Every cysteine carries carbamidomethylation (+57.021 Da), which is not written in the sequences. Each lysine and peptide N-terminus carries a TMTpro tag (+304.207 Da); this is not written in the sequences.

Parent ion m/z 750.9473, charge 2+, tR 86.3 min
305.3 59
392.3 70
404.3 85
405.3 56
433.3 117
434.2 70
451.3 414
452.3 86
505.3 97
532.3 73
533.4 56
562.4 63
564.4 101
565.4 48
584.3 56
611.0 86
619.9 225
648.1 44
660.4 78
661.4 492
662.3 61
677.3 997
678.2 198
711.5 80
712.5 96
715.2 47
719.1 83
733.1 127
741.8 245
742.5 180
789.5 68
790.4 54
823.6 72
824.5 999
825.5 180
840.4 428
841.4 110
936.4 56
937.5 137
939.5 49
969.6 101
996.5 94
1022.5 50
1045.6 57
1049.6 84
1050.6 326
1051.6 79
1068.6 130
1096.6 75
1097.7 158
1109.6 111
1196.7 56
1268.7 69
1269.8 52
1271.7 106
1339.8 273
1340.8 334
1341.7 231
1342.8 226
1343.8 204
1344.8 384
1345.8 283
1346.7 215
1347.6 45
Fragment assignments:
451.3 → y1
564.4 → y2
661.4 → y3
824.5 → y4
939.5 → y5
996.5 → y6
1109.6 → y7
392.3 → b1
505.3 → b2
562.4 → b3
677.3 → b4
840.4 → b5
937.5 → b6
1050.6 → b7
433.3 → y1-H2O
1022.5 → a7
741.8 → prec-H2O++
452.3 → y1 isotope
565.4 → y2 isotope
662.3 → y3 isotope
678.2 → b4 isotope
825.5 → y4 isotope
841.4 → b5 isotope
1051.6 → b7 isotope
Peptide candidates: {"SLGDYPLK": "confident"}
Chemical formula: C57[13C]14H115N11[15N]4O19; Calculated monoisotopic mass: 1499.8845 Da; Precursor mass error: -2.9 ppm; Source protein: Protein phosphatase 1L (Ppm1l, A6J5N2); Neutral mass: 1499.880 Da

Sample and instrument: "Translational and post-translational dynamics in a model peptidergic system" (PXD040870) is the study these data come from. Sample source (organism): Rattus norvegicus. Peptides were generated by digestion with trypsin. Spectra were recorded on Orbitrap Fusion Lumos using CID fragmentation. Fragment tolerance: 0.5 m/z.